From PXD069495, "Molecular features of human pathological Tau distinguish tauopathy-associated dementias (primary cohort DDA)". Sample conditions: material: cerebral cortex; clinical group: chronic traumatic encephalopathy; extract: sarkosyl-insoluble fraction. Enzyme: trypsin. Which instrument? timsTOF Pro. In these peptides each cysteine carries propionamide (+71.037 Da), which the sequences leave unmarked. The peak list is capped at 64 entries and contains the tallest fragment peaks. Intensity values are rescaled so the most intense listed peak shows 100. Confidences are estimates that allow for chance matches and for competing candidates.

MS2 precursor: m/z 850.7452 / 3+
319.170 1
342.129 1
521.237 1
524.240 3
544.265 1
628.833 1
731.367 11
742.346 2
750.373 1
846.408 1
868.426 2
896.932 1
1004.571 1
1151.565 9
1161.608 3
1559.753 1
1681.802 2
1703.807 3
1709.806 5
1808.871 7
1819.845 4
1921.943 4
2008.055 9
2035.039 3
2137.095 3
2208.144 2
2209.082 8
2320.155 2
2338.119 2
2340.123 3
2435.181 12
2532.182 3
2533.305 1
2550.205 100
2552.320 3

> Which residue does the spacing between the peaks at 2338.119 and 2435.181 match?
Difference 97.062, in line with proline (P) (residue mass 97.053).

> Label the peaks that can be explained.
y3 = 319.170 | b3 = 342.129 | y5 = 521.237 | y7 = 731.367 | b6 = 742.346 | y15-H2O++ = 846.408 | y8 = 868.426 | y10 = 1151.565 | y15 = 1709.806 | y16 = 1808.871 | b15 = 1819.845 | y17 = 1921.943 | y18 = 2035.039 | y19 = 2209.082 | y20 = 2338.119 | y21 = 2435.181 | parent = 2550.205

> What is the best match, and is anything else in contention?
DPECLLVATDRDPWHPLSDGSR
Estimated probability: 99%

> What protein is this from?
Chronophin (PDXP, Q96GD0), residues 168 to 189.

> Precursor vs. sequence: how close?
That is an error of +6.6 ppm, since the calculated m/z is 850.7396.

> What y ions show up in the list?
y3, y5, y7, y8, y10, y15, y16, y17, y18, y19, y20 and y21.

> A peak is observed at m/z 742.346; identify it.
Assignment for m/z 742.346: b6, i.e. the first 6 residues (DPECLL), charge 1+.